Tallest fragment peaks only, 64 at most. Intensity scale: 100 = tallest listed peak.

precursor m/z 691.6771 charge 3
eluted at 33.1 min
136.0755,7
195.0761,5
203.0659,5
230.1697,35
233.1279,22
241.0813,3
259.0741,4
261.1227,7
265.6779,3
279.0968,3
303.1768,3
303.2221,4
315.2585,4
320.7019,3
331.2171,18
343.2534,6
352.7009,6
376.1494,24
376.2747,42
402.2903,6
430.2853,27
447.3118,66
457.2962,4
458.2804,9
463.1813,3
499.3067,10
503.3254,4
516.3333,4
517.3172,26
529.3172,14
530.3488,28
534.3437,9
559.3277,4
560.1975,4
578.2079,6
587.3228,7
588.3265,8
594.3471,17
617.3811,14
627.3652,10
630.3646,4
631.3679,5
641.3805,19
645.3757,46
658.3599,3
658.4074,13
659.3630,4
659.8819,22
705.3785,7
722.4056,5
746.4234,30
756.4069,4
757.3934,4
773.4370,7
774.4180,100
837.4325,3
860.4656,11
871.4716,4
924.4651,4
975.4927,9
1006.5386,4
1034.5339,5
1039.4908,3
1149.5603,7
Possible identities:
  [TMT6plex]-TVSQEPYDSDQM[Oxidation]AK[TMT6plex], almost certain
PTMs: a TMT 6/10/11-plex tag on the N-terminus, oxidation on M12 and a TMT 6/10/11-plex tag on K14
Matched intensity: 80%
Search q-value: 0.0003
Measured neutral mass: 2072.009 Da
Annotated peaks: 774.4180 b5, 447.3118 y2, 645.3757 b4, 376.2747 y1, 230.1697 intact tag, 746.4234 a5, 530.3488 y3-CH4SO, 430.2853 b2, 517.3172 b3, 376.1494 internal PYD, 233.1279 internal PY-CO, 331.2171 b1, 594.3471 y3, 617.3811 a4, 658.4074 y4-CH4SO, 860.4656 y6-CH4SO, 499.3067 b3-H2O, 627.3652 b4-H2O, 975.4927 y7-CH4SO, 261.1227 internal PY, 136.0755 Imm-Y, 773.4370 y5-CH4SO, 1149.5603 b8, 705.3785 y4-NH3, 578.2079 internal PYDSD, 402.2903 a2, 722.4056 y4, 203.0659 internal DS, 1034.5339 b7, 757.3934 b5-NH3, 871.4716 b6, 1006.5386 a7, 756.4069 b5-H2O, 303.2221 a1, 924.4651 y6, 463.1813 internal PYDS, 1039.4908 y7, 837.4325 y5, 279.0968 internal YD

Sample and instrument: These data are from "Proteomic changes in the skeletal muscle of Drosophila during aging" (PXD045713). The sample was prepared from Drosophila melanogaster. Sample conditions: run type: fraction series; strain: w1118; material: thorax (skeletal muscle), male; mixed conditions: age 1 week and 8 weeks; fraction: 4. Peptides were produced with trypsin as the protease. Fragmentation by HCD; spectra measured on Orbitrap Fusion.